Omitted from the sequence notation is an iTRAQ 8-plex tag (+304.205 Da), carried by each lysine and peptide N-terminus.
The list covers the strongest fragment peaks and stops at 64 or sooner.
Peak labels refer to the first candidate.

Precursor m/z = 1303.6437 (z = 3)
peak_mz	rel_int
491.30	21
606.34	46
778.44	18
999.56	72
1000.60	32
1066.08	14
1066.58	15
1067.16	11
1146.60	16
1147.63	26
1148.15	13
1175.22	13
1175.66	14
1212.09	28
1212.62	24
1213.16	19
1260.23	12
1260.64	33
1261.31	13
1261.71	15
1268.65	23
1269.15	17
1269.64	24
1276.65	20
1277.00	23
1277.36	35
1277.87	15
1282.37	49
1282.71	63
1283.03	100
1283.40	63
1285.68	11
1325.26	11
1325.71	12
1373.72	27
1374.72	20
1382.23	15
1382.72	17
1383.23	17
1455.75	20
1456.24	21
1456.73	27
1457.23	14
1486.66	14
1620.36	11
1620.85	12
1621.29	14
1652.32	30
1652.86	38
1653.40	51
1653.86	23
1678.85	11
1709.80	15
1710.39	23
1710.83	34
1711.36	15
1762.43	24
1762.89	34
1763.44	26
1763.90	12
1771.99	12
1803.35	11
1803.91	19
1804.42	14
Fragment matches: y8 at 999.56, b3 at 606.34, y10 at 1260.64, y8 13C at 1000.60, y24^2 at 1652.32, b15^2 at 1212.09, y11 at 1373.72, b14^2 at 1147.63, b16^2 at 1268.65, b2 at 491.30, y11 13C at 1374.72, b19^2 or y21-H2O^2 at 1455.75, b25^2 at 1803.91, y9 at 1146.60, b18^2 at 1382.23, y25^2 at 1709.80, y12 at 1486.66, b13^2 at 1066.08, y19-H2O^2 at 1175.22, b17^2 at 1325.26
Top hit: ADN(+0.98)NFNKEQQNAFYEILNM(+15.99)PNLNEEQR [80%]; else none of these [20%]

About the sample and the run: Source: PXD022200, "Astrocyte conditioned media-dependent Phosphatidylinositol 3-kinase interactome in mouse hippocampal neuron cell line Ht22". Sample: Mus musculus. Proteins were subjected to digestion with trypsin. Instrument used: Orbitrap Fusion. Fragmentation used: CID. Expect fragment mass errors of up to 0.5 m/z.